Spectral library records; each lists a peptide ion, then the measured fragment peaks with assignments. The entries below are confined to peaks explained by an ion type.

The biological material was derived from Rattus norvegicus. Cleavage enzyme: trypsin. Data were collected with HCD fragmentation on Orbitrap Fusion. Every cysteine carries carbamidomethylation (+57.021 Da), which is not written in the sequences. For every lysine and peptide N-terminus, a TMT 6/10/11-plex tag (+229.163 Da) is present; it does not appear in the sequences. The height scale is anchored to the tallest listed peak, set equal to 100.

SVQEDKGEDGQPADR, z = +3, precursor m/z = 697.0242
158.09;10 "y1-17"
175.12;93 "y1"
230.17;66 "tag ion"
273.12;10 "y2-17"
284.12;13 "int(PAD)"
289.21;13 "a1"
290.15;6 "y2"
317.20;26 "b1"
388.28;13 "a2"
416.27;21 "b2"
441.21;25 "y4-17"
458.24;33 "y4"
516.34;5 "a3"
544.33;19 "b3"
573.33;10 "b6(2+)"
601.84;6 "b7(2+)"
643.32;100 "y6"
651.34;32 "y10(2+)"
657.35;6 "b8-18(2+)"
659.36;11 "int(EDKG)"
666.37;13 "b8(2+)"
673.37;13 "b4"
691.35;8 "prec-17(3+)"
708.85;7 "y11(2+)"
723.88;46 "b9(2+)"
752.39;11 "b10(2+)"
758.34;10 "y7"
788.40;39 "b5"
816.42;26 "b11(2+)"
837.40;6 "y13(2+)"
944.41;12 "y9"
How sure: secure, 99%

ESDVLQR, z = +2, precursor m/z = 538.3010
157.11;1 "y1-18"
158.09;6 "y1-17"
175.12;32 "y1"
230.17;14 "tag ion"
242.15;4 "int(LQ)"
286.15;12 "y2-17"
302.13;4 "int(SDV)"
303.18;4 "y2"
331.22;7 "a1"
359.21;9 "b1"
399.24;5 "y3-17"
415.22;2 "int(SDVL)"
416.26;5 "y3"
418.25;1 "a2"
446.25;4 "b2"
498.30;2 "y4-17"
515.33;45 "y4"
529.30;3 "prec-18(2+)"
529.79;2 "prec-17(2+)"
543.26;2 "b3-18"
561.27;100 "b3"
613.33;2 "y5-17"
630.36;3 "y5"
632.35;6 "a4"
660.34;57 "b4"
717.39;16 "y6"
745.43;6 "a5"
773.42;25 "b5"
873.49;2 "a6"
901.48;4 "b6"
How sure: secure, 99%

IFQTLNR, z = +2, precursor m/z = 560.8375
120.08;17 "Imm-F"
158.09;13 "y1-17"
175.12;51 "y1"
187.14;14 "int(TL-28)"
212.10;7 "int(QT-18)"
215.14;7 "int(TL)"
230.11;5 "int(QT)"
230.17;100 "tag ion"
272.14;24 "y2-17"
276.13;21 "int(FQ)"
289.16;6 "y2"
315.26;32 "a1"
343.25;46 "b1"
359.17;11 "int(FQT-18)"
377.18;9 "int(FQT)"
385.22;6 "y3-17"
402.25;7 "y3"
462.33;6 "a2"
486.27;5 "y4-17"
490.32;40 "b2"
503.29;11 "y4"
551.83;6 "prec-18(2+)"
552.32;12 "prec-17(2+)"
590.39;10 "a3"
614.33;5 "y5-17"
618.38;56 "b3"
631.35;9 "y5"
691.43;14 "a4"
701.42;15 "b4-18"
719.43;46 "b4"
761.39;6 "y6-17"
778.42;48 "y6"
804.52;4 "a5"
832.51;10 "b5"
How sure: secure, 99%

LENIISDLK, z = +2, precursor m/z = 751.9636
200.14;4 "int(NI-28)"
226.08;4 "int(EN-18)"
228.13;3 "int(NI)"
230.17;100 "tag ion"
244.09;4 "int(EN)"
315.26;22 "a1"
343.25;34 "b1"
357.18;4 "int(ENI)"
376.28;31 "y1"
444.30;11 "a2"
472.30;38 "b2"
489.36;65 "y2"
558.35;13 "a3"
569.31;2 "b3-17"
586.34;61 "b3"
604.39;12 "y3"
671.43;31 "a4"
691.42;30 "y4"
699.42;42 "b4"
742.96;3 "prec-18(2+)"
743.45;7 "prec-17(2+)"
784.52;3 "a5"
804.50;23 "y5"
812.51;25 "b5"
899.54;6 "b6"
917.59;8 "y6"
996.56;5 "b7-18"
1014.57;41 "b7"
1031.63;14 "y7"
1127.65;7 "b8"
1142.66;3 "y8-18"
1160.67;12 "y8"
How sure: secure, 99%

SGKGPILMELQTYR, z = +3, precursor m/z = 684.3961
136.08;27 "Imm-Y"
155.08;5 "int(GP)"
158.09;12 "y1-17"
175.12;39 "y1"
230.17;100 "tag ion"
261.09;6 "int(ME)"
317.20;9 "b1"
321.16;12 "y2-17"
338.18;10 "y2"
366.24;13 "b3(2+)"
374.17;9 "int(LME)"
394.76;24 "b4(2+)"
443.28;15 "b5(2+)"
499.82;59 "b6(2+)"
556.37;65 "b7(2+)"
621.89;22 "b8(2+)"
680.37;22 "y5"
686.41;61 "b9(2+)"
742.95;7 "b10(2+)"
809.41;14 "y6"
867.99;5 "y13(2+)"
868.49;7 "y13(2+)+i"
940.46;18 "y7"
1053.54;20 "y8"
1263.67;11 "y10"
1320.69;15 "y11"
How sure: secure, 99%

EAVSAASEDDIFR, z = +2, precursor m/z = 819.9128
120.08;36 "Imm-F"
157.11;5 "y1-18"
158.09;24 "y1-17"
159.08;8 "int(SA)"
175.12;81 "y1"
189.09;9 "int(SE-28)"
217.08;16 "int(SE)"
230.11;7 "int(SAA)"
230.17;100 "tag ion"
233.16;10 "int(IF-28)"
261.16;6 "int(IF)"
305.16;43 "y2-17"
322.19;19 "y2"
331.22;51 "a1"
332.11;9 "int(SED)"
342.09;7 "int(EDD-18)"
359.21;84 "b1"
360.10;8 "int(EDD)"
402.25;30 "a2"
430.25;85 "b2"
435.27;90 "y3"
447.14;18 "int(SEDD)"
501.32;18 "a3"
529.32;41 "b3"
550.30;55 "y4"
598.34;17 "b4-18"
616.35;46 "b4"
659.39;12 "a5"
665.32;14 "y5"
669.38;10 "b5-18"
687.39;44 "b5"
758.42;28 "b6"
845.45;15 "b7"
881.40;6 "y7"
952.43;10 "y8"
1023.47;8 "y9"
1089.52;6 "b9"
1110.50;19 "y10"
1204.55;20 "b10"
1209.57;9 "y11"
1280.61;13 "y12"
How sure: secure, 99%